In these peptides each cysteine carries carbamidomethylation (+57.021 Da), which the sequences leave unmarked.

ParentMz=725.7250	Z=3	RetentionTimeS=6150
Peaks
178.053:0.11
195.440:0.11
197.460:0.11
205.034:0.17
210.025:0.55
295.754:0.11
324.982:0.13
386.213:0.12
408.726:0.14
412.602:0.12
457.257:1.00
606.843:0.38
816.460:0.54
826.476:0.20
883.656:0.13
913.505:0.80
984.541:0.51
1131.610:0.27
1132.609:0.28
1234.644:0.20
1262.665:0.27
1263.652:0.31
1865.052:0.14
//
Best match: VALRTLGDTGFMPPDKITRS
How sure: 0.90
Elemental formula: C95H159N27O29S
Theoretical neutral mass: 2174.1518 Da
Error: +0.6 ppm
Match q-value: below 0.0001
Neutral mass: 2174.153 Da
Annotated peaks: y7++ 408.73, y8++ 457.26, y7 816.46, b8 826.48, y8 913.51, b10 984.54, b11 1131.61, b11 isotope 1132.61, b12 1262.67

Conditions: Species listed for the study: Homo sapiens and Mus musculus. The proteins underwent trypsin digestion. Acquisition instrument: Q Exactive.